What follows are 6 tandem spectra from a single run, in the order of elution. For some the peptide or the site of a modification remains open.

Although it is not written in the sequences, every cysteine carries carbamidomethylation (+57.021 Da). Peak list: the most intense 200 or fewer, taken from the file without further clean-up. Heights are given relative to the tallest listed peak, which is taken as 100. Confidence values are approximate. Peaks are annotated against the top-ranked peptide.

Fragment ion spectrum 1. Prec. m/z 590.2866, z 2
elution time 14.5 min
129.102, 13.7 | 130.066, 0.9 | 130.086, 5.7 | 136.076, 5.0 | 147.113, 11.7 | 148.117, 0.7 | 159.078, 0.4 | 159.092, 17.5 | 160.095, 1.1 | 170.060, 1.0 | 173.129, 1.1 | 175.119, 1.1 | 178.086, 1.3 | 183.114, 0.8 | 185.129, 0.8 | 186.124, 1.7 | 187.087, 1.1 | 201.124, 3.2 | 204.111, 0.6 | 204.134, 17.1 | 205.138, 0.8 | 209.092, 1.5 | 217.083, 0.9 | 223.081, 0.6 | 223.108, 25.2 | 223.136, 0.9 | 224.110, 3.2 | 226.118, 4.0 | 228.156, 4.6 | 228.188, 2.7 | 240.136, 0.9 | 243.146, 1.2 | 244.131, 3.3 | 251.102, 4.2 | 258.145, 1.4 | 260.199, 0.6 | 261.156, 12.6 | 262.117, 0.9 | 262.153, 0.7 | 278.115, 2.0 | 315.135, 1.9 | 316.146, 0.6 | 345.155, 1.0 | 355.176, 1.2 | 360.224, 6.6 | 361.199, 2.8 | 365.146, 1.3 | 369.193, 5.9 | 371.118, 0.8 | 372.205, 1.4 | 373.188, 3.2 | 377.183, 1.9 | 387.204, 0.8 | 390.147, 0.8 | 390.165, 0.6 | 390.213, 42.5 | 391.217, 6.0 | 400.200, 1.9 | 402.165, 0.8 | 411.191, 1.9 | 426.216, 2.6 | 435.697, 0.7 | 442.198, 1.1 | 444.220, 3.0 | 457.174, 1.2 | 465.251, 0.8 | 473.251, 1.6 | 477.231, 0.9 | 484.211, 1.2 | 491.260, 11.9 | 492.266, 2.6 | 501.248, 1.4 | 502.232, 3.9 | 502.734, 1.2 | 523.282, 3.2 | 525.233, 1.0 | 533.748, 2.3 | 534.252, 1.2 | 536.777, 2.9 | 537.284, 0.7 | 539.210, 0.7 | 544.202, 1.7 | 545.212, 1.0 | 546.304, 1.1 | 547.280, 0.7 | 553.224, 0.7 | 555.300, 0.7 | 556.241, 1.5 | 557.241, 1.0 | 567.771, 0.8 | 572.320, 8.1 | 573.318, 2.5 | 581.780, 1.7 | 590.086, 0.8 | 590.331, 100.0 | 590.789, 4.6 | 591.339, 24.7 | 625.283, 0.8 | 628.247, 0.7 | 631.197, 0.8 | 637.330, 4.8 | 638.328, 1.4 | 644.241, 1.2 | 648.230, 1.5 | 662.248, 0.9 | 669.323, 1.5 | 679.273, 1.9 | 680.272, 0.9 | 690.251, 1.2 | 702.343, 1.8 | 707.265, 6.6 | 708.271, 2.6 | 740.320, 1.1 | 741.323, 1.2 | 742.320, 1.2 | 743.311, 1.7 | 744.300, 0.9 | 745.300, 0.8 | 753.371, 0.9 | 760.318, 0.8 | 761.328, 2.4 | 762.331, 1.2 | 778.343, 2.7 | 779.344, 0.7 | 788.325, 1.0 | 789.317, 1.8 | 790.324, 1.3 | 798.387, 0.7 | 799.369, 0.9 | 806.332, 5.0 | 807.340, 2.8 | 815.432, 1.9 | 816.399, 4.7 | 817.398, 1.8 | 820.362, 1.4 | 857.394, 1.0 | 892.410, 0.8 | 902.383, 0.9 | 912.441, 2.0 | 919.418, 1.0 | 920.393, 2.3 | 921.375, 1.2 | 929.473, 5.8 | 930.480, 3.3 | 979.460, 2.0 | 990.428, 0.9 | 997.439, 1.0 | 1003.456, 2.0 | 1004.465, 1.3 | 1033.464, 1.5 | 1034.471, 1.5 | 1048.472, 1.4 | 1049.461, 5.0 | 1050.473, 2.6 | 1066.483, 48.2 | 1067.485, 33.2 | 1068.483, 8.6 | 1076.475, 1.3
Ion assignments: none made
Leading candidate: no confident match

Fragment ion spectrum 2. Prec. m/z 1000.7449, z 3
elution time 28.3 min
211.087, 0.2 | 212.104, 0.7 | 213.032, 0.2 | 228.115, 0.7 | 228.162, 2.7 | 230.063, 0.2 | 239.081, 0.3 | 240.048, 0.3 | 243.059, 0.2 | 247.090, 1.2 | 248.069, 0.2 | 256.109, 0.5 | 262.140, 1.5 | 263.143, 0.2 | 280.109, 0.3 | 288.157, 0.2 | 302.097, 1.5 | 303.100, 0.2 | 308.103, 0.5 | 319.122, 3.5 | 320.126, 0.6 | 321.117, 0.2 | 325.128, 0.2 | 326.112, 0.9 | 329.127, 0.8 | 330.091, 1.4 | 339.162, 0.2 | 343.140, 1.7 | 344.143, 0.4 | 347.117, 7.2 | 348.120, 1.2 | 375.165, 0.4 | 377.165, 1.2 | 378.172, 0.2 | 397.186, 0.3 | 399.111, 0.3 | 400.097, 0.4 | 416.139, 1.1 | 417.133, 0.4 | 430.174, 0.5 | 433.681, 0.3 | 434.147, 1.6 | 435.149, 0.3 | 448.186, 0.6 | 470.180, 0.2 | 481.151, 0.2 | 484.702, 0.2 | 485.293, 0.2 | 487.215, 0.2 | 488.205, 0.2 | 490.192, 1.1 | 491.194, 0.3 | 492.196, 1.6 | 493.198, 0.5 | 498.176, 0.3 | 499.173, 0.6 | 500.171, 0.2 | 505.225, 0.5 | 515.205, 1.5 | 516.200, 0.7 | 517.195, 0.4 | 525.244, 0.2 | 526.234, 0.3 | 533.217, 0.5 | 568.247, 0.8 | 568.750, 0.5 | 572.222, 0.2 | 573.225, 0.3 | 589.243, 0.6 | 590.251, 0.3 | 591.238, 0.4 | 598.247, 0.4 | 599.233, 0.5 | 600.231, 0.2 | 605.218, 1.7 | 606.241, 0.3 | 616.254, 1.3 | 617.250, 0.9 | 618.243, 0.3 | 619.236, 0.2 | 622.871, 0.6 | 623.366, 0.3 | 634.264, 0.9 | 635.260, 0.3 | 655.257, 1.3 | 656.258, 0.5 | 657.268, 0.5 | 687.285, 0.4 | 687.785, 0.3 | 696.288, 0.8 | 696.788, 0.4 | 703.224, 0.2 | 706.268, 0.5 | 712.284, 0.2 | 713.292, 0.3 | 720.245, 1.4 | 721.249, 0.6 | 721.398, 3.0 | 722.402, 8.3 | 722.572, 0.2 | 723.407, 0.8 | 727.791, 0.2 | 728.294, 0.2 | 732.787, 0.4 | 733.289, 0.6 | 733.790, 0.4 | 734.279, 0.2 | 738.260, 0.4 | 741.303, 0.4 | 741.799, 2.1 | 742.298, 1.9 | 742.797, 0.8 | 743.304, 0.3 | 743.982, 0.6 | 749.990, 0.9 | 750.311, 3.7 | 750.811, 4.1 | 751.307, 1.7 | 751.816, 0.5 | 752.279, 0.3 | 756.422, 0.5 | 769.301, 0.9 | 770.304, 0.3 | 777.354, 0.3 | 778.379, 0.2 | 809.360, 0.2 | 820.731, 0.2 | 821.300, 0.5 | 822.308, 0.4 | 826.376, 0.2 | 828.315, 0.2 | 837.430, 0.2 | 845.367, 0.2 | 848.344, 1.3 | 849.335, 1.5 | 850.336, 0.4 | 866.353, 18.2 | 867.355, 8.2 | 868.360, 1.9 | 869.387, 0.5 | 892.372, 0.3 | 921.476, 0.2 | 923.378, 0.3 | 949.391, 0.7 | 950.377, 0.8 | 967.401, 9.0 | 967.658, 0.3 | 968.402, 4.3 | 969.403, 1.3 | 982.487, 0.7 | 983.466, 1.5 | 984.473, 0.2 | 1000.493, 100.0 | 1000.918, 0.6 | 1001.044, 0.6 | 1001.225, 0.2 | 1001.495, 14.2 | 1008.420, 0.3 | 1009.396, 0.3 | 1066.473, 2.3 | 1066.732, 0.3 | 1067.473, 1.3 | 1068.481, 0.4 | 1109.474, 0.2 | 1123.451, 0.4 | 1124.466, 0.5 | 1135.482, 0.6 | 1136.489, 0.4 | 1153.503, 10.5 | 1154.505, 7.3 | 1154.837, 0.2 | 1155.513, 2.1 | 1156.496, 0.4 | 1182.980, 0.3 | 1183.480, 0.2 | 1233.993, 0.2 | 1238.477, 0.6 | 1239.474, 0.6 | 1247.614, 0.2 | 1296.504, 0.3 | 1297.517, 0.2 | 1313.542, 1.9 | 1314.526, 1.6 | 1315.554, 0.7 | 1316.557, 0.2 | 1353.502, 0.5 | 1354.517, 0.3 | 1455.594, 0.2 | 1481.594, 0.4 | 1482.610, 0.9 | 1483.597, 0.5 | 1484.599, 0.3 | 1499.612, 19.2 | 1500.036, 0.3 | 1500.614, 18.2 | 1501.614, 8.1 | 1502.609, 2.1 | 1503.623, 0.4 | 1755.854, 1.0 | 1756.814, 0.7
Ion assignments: none made
Leading candidate: no reliable match

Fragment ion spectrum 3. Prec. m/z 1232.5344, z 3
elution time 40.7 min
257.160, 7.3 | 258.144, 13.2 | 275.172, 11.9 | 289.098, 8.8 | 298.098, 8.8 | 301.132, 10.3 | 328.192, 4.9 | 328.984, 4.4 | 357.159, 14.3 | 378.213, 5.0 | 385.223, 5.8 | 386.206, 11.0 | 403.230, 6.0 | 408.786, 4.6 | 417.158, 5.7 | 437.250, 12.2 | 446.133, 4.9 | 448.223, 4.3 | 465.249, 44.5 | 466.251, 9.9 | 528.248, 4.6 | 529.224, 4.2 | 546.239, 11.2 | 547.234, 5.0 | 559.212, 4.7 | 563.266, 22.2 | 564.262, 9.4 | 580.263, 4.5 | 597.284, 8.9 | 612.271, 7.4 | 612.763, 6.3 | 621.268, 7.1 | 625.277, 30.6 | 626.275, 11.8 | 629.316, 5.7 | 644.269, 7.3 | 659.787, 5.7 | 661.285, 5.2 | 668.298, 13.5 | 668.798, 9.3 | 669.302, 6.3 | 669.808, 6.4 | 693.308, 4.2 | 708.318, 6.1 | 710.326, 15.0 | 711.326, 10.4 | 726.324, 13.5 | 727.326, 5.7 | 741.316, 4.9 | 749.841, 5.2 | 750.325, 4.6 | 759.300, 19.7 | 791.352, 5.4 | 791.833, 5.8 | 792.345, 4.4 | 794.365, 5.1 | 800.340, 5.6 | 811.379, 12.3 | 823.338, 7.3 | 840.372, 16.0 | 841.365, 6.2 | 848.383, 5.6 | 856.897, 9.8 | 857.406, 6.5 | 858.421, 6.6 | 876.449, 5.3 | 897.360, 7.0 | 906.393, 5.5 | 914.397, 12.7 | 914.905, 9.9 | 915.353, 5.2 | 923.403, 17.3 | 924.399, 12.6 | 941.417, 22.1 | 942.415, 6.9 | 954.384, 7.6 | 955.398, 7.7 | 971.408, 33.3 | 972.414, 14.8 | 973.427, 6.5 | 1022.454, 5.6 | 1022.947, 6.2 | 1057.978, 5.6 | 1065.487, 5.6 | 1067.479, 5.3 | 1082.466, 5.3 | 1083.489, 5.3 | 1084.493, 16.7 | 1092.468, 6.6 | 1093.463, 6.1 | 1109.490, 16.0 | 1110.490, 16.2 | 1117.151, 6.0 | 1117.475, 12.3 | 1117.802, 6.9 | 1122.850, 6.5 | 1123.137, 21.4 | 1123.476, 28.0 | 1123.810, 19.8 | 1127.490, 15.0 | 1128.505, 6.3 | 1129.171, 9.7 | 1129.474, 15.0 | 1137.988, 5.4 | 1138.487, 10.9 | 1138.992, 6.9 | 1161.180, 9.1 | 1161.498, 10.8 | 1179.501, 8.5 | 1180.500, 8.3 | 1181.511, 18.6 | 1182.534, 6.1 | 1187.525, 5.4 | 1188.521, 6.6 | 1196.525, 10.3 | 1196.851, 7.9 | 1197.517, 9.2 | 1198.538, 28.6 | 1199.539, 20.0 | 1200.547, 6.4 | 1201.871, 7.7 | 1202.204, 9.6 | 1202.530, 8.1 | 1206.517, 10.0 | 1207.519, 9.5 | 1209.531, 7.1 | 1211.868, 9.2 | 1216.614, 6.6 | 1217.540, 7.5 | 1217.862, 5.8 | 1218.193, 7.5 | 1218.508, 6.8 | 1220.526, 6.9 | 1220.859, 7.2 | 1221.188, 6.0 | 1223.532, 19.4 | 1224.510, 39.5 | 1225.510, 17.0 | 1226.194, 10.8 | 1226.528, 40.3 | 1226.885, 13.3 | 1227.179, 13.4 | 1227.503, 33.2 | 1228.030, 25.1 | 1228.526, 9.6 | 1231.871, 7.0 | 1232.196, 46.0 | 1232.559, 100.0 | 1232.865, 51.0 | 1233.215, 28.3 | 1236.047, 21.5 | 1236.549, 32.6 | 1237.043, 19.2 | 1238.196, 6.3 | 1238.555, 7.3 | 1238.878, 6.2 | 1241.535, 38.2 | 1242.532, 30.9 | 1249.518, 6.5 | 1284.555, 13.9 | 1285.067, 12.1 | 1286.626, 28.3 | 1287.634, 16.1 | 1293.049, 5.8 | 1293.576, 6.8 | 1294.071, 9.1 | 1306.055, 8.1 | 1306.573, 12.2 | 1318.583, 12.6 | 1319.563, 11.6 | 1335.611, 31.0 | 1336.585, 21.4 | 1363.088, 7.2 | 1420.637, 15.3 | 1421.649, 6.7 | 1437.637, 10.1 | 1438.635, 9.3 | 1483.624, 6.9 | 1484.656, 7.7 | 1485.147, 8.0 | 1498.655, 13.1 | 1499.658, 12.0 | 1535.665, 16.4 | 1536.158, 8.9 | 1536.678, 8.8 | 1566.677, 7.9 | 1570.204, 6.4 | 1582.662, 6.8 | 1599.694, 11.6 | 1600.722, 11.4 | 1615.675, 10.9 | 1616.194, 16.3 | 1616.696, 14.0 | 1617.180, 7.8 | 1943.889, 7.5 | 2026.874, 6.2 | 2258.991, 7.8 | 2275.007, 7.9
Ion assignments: none made
Leading candidate: unassigned

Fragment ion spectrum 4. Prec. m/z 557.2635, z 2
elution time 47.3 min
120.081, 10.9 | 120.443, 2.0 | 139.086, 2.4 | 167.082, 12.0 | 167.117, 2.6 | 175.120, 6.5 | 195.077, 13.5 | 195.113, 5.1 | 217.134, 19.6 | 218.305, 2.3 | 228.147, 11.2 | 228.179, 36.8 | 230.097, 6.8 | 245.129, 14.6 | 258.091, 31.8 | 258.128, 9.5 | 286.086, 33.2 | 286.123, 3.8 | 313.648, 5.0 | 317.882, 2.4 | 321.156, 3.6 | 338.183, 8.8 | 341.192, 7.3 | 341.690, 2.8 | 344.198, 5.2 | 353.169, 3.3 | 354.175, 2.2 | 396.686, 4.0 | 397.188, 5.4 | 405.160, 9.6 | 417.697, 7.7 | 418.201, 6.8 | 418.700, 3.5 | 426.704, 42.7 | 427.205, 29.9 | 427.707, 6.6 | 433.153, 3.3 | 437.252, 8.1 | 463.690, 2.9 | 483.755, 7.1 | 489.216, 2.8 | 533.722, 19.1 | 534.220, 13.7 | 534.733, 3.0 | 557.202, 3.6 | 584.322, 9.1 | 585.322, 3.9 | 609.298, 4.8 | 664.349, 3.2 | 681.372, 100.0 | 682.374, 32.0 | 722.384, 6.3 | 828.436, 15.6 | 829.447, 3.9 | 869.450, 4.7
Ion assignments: none made
Leading candidate: unidentified

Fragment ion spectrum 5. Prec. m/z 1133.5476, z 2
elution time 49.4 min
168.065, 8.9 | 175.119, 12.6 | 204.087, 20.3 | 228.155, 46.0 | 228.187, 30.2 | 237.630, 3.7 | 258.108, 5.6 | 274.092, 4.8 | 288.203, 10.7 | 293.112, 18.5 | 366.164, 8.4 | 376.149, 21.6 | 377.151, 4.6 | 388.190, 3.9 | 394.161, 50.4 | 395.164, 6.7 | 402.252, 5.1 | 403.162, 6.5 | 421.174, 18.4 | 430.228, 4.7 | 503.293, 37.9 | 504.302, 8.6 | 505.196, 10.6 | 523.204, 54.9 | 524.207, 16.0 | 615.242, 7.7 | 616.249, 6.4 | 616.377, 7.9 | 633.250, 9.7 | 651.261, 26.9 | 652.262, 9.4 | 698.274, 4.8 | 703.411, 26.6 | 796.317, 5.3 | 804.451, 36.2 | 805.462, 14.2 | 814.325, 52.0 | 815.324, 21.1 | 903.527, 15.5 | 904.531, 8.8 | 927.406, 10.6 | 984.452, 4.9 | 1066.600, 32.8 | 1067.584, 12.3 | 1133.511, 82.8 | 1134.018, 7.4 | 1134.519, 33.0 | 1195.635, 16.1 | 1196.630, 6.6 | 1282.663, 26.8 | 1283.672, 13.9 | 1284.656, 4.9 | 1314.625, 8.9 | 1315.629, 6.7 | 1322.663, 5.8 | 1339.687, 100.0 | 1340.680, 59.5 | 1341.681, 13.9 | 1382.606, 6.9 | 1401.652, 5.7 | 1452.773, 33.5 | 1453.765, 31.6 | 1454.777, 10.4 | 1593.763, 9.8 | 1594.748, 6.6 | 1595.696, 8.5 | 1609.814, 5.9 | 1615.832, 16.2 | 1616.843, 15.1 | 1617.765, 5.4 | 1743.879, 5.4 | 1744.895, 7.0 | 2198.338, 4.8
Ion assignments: none made
Leading candidate: unknown

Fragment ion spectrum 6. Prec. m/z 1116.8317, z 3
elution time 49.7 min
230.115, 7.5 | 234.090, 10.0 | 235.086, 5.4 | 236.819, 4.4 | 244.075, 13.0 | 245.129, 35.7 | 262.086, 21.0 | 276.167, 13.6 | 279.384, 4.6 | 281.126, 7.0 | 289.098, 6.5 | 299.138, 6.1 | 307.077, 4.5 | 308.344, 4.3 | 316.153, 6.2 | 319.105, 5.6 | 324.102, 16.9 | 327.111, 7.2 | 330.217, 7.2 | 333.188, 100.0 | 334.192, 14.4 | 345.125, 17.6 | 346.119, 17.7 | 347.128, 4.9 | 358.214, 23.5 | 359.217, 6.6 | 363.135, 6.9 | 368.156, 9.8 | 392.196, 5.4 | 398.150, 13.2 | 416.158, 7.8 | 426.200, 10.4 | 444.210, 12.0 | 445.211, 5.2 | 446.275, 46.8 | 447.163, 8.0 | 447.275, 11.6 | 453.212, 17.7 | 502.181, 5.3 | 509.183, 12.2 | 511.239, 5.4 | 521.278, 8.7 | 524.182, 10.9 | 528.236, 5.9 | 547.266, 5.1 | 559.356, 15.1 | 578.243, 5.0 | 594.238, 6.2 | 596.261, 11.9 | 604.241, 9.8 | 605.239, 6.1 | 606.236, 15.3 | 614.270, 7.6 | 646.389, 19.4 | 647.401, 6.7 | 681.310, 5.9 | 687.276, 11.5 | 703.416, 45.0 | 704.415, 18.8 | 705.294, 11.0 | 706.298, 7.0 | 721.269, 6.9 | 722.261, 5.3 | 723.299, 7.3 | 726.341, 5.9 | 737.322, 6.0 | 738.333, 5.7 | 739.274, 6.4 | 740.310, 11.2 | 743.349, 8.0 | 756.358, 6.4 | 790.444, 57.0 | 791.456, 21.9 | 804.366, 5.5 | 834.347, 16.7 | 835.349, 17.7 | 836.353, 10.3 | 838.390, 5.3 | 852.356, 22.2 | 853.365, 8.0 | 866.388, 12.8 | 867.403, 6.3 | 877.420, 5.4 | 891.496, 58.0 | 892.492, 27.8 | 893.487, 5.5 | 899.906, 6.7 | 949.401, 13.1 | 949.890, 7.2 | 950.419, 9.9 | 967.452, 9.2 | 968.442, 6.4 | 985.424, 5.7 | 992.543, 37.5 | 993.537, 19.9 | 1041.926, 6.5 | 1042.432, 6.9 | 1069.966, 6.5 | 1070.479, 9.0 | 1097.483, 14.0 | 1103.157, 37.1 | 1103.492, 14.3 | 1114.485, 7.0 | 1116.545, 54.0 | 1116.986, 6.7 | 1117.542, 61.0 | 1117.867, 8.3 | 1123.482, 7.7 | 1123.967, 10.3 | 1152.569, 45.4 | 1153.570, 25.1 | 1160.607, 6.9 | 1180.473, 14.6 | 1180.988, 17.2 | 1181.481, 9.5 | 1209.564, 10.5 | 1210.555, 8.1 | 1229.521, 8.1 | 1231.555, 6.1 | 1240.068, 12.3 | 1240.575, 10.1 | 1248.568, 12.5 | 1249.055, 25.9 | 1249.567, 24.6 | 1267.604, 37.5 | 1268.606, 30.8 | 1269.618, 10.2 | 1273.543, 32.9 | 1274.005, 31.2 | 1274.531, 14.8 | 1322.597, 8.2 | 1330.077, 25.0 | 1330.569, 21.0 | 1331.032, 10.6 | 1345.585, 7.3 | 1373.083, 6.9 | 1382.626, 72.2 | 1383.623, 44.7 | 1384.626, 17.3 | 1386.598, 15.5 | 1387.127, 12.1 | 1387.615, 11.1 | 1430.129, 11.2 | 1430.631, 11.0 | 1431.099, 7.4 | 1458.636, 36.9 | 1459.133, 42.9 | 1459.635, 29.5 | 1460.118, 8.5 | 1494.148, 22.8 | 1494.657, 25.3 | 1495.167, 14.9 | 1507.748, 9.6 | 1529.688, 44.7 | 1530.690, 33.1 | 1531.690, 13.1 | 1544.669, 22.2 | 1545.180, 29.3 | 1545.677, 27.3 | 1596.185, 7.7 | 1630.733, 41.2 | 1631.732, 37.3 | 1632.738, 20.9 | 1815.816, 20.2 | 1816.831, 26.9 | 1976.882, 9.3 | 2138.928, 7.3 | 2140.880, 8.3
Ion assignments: none made
Leading candidate: none found

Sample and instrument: The material is from Equus caballus. Ejaculates separated into seminal plasma and sperm pellet; proteins digested and analysed by Vanquish nanoLC with Orbitrap Exploris 240 in DDA mode; Sequest HT search against horse UniProt proteome, 1% FDR. Sample details: material: seminal plasma. The peptides come from proteins digested with trypsin. Acquired with HCD fragmentation.